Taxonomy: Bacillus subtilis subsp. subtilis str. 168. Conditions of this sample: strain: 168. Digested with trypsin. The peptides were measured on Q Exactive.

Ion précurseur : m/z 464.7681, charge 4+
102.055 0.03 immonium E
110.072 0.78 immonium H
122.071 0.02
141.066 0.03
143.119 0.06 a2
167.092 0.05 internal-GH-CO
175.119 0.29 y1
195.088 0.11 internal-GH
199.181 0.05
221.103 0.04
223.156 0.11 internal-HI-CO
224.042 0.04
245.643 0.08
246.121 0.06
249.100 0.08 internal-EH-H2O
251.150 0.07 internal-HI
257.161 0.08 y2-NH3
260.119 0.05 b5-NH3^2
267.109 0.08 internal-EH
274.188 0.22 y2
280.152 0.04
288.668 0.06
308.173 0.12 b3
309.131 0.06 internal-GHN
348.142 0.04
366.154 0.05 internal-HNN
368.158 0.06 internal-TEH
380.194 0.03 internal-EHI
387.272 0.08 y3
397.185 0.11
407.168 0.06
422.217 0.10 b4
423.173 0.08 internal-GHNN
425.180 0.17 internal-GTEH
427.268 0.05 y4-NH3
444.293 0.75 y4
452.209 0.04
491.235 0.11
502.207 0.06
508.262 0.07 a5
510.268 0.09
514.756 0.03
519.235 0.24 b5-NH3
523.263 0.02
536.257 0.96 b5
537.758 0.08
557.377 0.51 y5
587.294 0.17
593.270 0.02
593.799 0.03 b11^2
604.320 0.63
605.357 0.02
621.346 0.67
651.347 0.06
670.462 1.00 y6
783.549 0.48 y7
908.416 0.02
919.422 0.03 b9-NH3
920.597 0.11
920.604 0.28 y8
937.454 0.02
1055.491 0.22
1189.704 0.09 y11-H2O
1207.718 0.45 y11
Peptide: LGHNNIGTEHILLGLVR
Conf.: 0.99
Modified residues: none
Elemental formula: C82H138N26O23
Monoisotopic mass: 1855.0428 Da
Precursor error: +0.3 ppm
Matched intensity: 72%
Backbone bonds with an ion: 12 of 16
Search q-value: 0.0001
Species: Bacillus subtilis